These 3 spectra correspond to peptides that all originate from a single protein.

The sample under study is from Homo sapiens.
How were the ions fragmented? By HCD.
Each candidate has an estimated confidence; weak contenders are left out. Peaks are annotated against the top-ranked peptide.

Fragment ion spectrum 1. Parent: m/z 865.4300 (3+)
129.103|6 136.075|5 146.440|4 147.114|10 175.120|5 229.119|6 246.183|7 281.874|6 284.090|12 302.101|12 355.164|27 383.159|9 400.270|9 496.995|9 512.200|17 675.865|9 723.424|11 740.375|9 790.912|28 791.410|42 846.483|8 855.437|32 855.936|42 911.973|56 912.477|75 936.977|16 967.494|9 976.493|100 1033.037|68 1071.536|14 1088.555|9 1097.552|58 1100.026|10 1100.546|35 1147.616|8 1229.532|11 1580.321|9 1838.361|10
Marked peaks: 976.49 (y17(2+)) | 912.48 (y16(2+) 13C) | 1033.04 (y18(2+)) | 1097.55 (y19(2+)) | 911.97 (y16(2+)) | 855.94 (y15(2+) 13C) | 791.41 (y14(2+) 13C) | 855.44 (y15(2+)) | 790.91 (y14(2+)) | 512.20 (b5-H2O) | 302.10 (b3) | 284.09 (b3-H2O) | 723.42 (y6) | 383.16 (b4-H2O) | 967.49 (y17-H2O(2+)) | 400.27 (y3) | 1088.56 (y19-H2O(2+)) | 675.87 (y12(2+)) | 740.38 (y13(2+)) | 229.12 (internal VE) | 175.12 (y1)
Proposed peptide: EGDVELELETETSGPERPPEKPR (very strong)

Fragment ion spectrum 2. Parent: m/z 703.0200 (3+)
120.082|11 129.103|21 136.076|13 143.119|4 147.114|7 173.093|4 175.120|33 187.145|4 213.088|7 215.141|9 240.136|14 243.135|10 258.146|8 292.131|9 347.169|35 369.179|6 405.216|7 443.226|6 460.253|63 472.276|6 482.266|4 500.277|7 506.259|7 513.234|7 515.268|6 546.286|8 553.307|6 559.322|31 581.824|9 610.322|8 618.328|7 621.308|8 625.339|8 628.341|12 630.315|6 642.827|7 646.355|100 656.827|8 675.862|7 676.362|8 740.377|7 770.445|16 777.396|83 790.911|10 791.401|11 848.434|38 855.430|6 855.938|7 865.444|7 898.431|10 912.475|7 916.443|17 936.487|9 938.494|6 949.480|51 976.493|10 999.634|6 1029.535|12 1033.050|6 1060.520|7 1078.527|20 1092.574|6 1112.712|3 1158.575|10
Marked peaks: 646.36 (y6) | 777.40 (y7) | 460.25 (y4) | 949.48 (y9) | 848.43 (y8) | 347.17 (y3) | 175.12 (y1) | 559.32 (y5) | 1078.53 (y10) | 916.44 (b8) | 240.14 (b2-H2O) | 1029.54 (b9) | 628.34 (b5) | 243.14 (internal EI) | 1158.58 (b10) | 898.43 (b8-H2O) | 215.14 (internal EI-CO) | 258.15 (b2) | 621.31 (b11-H2O(2+)) | 656.83 (b12-H2O(2+)) | 610.32 (b5-H2O) | 506.26 (b9-H2O(2+)) | 1060.52 (y10-H2O) | 500.28 (b4) | 630.32 (b11(2+)) | 515.27 (b9(2+)) | 443.23 (y4-NH3) | 369.18 (b3-H2O) | 472.28 (a4) | 482.27 (b4-H2O) | 173.09 (internal TA)
Proposed peptide: EKEIQSSNLETAMSVIGDR (very strong)

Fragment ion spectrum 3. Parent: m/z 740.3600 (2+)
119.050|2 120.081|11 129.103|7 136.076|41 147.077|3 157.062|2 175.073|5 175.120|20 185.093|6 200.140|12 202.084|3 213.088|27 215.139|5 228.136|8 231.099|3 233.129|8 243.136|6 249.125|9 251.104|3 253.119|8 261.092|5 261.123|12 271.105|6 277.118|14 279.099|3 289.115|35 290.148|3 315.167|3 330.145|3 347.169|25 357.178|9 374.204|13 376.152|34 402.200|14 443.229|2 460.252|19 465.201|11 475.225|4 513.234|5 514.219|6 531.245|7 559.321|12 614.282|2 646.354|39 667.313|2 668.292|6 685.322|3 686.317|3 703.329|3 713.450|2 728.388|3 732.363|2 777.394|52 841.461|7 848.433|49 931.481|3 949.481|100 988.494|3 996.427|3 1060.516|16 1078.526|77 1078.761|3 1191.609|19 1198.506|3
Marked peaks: 949.48 (y9) | 1078.53 (y10) | 777.39 (y7) | 848.43 (y8) | 646.35 (y6) | 289.12 (b3) | 213.09 (internal ET-H2O) | 347.17 (y3) | 175.12 (y1) | 1191.61 (y11) | 460.25 (y4) | 1060.52 (y10-H2O) | 402.20 (b4) | 374.20 (a4) | 559.32 (y5) | 200.14 (internal NL-CO) | 261.12 (a3) | 357.18 (internal NLE) | 228.14 (internal NL) | 531.25 (b5) | 243.14 (internal LE) | 271.11 (b3-H2O) | 514.22 (b5-NH3) | 215.14 (internal LE-CO) | 175.07 (b2) | 513.23 (b5-H2O) | 330.15 (y3-NH3) | 231.10 (internal ET) | 315.17 (internal SNL) | 703.33 (b7) | 685.32 (b7-H2O) | 202.08 (internal SN) | 290.15 (y2) | 147.08 (a2) | 157.06 (b2-H2O) | 443.23 (y4-NH3) | 614.28 (b6-H2O)
Proposed peptide: SSNLETAMSVIGDR (very strong)

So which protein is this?
Huntingtin-interacting protein K (HYPK, Q9NX55).

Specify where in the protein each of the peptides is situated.
EGDVELELETETSGPERPPEKPR (4-26), EKEIQSSNLETAMSVIGDR (44-62), SSNLETAMSVIGDR (49-62).

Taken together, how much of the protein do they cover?
covered=42; length=121 residues; coverage=35%